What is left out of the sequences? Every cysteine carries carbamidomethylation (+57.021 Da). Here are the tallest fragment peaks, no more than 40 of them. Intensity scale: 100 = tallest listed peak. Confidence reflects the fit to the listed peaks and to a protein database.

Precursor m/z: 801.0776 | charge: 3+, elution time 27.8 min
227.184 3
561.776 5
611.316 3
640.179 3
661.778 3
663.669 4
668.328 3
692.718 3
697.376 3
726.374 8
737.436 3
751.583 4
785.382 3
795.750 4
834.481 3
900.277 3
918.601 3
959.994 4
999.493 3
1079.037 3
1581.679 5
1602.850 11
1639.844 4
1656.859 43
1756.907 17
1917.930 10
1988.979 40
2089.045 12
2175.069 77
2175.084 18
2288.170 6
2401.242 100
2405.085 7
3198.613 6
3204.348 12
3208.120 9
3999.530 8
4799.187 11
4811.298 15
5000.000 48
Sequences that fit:
1. IISVACTPPKPDTAEKEQTMGK | 0.90
Monoisotopic mass: 2400.2029 Da
Bonds covered: 7 of 21
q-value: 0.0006
Order not fixed by the main ion series: S3-V4, C6-T7, P8-D12, T13-A14, E15-K22
Peak identities:
* 561.776 = y10²⁺
* 1656.859 = y15
* 1917.930 = y17
* 1988.979 = y18
* 2175.069 = y20
* 2288.170 = y21
* 726.374 = b14²⁺
* 1639.844 = y15-NH3
* 1079.037 = y20-H2O²⁺
* 2401.242 = prec

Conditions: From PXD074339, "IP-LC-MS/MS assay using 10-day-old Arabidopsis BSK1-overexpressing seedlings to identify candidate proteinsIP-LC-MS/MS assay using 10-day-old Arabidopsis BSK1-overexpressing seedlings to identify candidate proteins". Source organism: Arabidopsis thaliana. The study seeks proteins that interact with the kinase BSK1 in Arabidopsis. Sample details: material: seedlings; time: 10 days; extract: anti-GFP immunoprecipitation. The proteins underwent trypsin digestion. Instrument = timsTOF Pro; fragmentation = CID.